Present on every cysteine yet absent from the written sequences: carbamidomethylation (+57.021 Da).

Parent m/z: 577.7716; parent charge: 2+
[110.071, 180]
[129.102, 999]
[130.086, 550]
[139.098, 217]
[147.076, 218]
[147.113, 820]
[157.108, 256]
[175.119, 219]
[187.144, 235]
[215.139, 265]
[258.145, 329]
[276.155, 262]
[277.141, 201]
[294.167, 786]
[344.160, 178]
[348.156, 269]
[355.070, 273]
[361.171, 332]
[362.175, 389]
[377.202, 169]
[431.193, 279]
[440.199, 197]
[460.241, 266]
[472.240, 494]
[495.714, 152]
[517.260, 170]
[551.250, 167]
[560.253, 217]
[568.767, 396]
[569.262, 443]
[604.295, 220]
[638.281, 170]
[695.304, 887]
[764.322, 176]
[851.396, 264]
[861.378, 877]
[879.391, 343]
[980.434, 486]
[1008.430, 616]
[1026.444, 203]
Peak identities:
| m/z | ion |
|---|---|
| 147.113 | y1 |
| 276.155 | y2 |
| 460.241 | y4 |
| 517.260 | y5 |
| 604.295 | y6 |
| 764.322 | y7 |
| 861.378 | y8 |
| 431.193 | y8^2+ |
| 294.167 | b2 |
| 551.250 | b4 |
| 638.281 | b5 |
| 695.304 | b6 |
| 348.156 | b6^2+ |
| 879.391 | b8 |
| 440.199 | b8^2+ |
| 1008.430 | b9 |
| 129.102 | y1-18 |
| 130.086 | y1-17 |
| 258.145 | y2-18 |
| 980.434 | y9-18 |
| 277.141 | b2-17 |
| 495.714 | b9-18^2+ |
| 851.396 | a8 |
| 568.767 | precursor-18^2+ |
| 569.262 | precursor-17^2+ |
| 110.071 | immonium H |
Sequences that fit:
1. RHPCSGPSEK (99%)
Chemical formula: C46H75N17O16S
Theoretical neutral mass: 1153.5298 Da
Precursor error: -1.0 ppm
Explained intensity: 74%
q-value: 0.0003
Protein's organism: Bos taurus
Precursor neutral mass: 1153.529 Da
Termini: one end was not made by the enzyme
Residues whose order the peaks leave open: R1-H2, P7-S8

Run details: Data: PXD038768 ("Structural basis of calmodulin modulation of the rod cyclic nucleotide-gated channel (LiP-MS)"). Source species: Bos taurus. Recorded for this sample: material: rod outer segment membranes. The enzyme used for digestion was trypsin. Run on Orbitrap Exploris 480, fragmented with HCD.